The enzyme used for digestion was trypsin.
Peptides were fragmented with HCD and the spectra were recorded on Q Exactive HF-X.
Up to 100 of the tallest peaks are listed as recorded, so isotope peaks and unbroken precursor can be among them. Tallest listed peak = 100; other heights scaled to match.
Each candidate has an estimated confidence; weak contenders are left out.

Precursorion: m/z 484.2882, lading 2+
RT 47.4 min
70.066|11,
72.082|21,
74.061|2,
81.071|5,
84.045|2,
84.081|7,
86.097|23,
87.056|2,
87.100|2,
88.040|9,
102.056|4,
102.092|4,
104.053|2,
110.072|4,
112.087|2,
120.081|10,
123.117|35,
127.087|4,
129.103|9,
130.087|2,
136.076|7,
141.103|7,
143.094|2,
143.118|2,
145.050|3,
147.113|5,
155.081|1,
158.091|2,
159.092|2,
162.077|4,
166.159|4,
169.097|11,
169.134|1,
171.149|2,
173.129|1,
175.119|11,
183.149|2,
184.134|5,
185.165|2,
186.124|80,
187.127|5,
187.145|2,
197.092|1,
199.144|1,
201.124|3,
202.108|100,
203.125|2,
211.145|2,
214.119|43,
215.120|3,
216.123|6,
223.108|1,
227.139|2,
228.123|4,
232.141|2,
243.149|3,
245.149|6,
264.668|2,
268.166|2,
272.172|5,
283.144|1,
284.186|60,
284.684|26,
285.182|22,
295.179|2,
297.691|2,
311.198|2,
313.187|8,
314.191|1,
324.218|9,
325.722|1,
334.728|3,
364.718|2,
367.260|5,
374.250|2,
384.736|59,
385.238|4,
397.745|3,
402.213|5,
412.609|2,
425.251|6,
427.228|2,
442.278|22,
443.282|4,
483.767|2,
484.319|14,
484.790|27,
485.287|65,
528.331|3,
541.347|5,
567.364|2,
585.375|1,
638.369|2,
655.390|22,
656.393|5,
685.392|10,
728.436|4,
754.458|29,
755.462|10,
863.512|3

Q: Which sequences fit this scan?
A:
- NVVNVPLGR (confidence 0.99)

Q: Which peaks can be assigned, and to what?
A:
| m/z | ion |
|---|---|
| 186.124 | a2 |
| 214.119 | b2 |
| 754.458 | y7 |
| 86.097 | Imm-L/I |
| 442.278 | y4 |
| 655.390 | y6 |
| 72.082 | Imm-V |
| 70.066 | Imm-P |
| 175.119 | y1 |
| 755.462 | y7 iso1 |
| 313.187 | b3 |
| 425.251 | y4-NH3 |
| 187.127 | a2 iso1 |
| 656.393 | y6 iso1 |
| 541.347 | y5 |
| 443.282 | y4 iso1 |
| 215.120 | b2 iso1 |
| 427.228 | b4 |
| 268.166 | internal PLG |
| 158.091 | y1-NH3 |
| 232.141 | y2 |
| 638.369 | y6-NH3 |
| 87.056 | a1 |
| 112.087 | Imm-R-NH3 |
| 87.100 | Imm-L/I iso1 |
| 295.179 | b3-H2O |
| 314.191 | b3 iso1 |
| 197.092 | b2-NH3 |

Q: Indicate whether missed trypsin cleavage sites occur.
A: There are none.

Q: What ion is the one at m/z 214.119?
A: The ion at m/z 214.119 is b2, corresponding to the first 2 residues (NV), charge 1+.